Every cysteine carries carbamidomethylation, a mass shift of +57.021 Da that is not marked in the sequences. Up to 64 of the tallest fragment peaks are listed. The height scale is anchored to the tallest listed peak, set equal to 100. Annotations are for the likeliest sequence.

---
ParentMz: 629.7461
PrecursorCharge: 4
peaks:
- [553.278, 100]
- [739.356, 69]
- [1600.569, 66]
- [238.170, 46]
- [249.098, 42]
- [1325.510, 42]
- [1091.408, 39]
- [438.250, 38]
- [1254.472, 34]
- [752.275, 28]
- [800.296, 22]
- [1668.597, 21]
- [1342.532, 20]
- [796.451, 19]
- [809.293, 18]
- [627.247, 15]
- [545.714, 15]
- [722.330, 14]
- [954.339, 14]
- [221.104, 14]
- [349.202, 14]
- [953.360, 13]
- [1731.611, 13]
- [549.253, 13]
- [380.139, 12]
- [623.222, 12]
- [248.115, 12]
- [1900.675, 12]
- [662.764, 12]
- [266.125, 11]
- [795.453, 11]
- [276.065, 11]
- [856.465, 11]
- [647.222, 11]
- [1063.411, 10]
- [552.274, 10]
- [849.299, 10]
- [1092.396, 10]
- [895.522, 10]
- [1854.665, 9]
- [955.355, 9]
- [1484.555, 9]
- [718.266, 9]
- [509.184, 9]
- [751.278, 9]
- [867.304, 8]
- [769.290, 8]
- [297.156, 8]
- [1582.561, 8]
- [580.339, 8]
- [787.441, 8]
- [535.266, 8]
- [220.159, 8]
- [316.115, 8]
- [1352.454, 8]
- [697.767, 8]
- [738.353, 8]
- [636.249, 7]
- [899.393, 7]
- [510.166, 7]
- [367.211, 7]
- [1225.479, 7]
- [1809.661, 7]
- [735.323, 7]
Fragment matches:
m/z 238.170: y2+ +SK(+4)
m/z 367.211: y3+ +E
m/z 438.250: y4+ +A
m/z 553.278: y5+ +D
m/z 739.356: y6+ +W
m/z 899.393: y7+ +C
m/z 266.125: b2+ +QH
m/z 769.290: b6+
m/z 636.249: b10++
m/z 1342.532: b11+ +A
m/z 809.293: b13++ +CD
m/z 220.159: y2-H2O+
m/z 349.202: y3-H2O+
m/z 535.266: y5-H2O+
m/z 722.330: y6-NH3+
m/z 248.115: b2-H2O+
m/z 249.098: b2-NH3+
m/z 380.139: b3-NH3+
m/z 509.184: b4-NH3+
m/z 623.222: b5-NH3+
m/z 751.278: b6-H2O+
m/z 752.275: b6-NH3+
m/z 953.360: b8-H2O+
m/z 954.339: b8-NH3+
m/z 1091.408: b9-NH3+
m/z 545.714: b9-H2O++
m/z 1254.472: b10-NH3+
m/z 627.247: b10-H2O++
m/z 1325.510: b11-NH3+
m/z 662.764: b11-H2O++
m/z 1484.555: b12-H2O+
m/z 1600.569: b13-NH3+
m/z 800.296: b13-H2O++
m/z 276.065: internal CD
m/z 316.115: internal DAE
m/z 510.166: internal YACD
Hits:
- QHMENEMAHYACDCWDAESK(+4) (prob. 99%)
Mods: a SILAC label on K20
Precursor mass error: -1.8 ppm
Cleavages seen: 10 of 19
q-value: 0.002
Neutral mass: 2514.955 Da
Residues the ladder does not order: Q1-H2, M3-E6, M7-Y10, C12-D13, S19-K20

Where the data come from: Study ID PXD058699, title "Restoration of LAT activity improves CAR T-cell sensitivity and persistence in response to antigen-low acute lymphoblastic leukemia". The sample was prepared from Homo sapiens. The digestion used trypsin. Tandem mass spectra were obtained on Q Exactive HF-X. Fragment m/z values are singly charged equivalents where a charge could be assigned, and as recorded otherwise.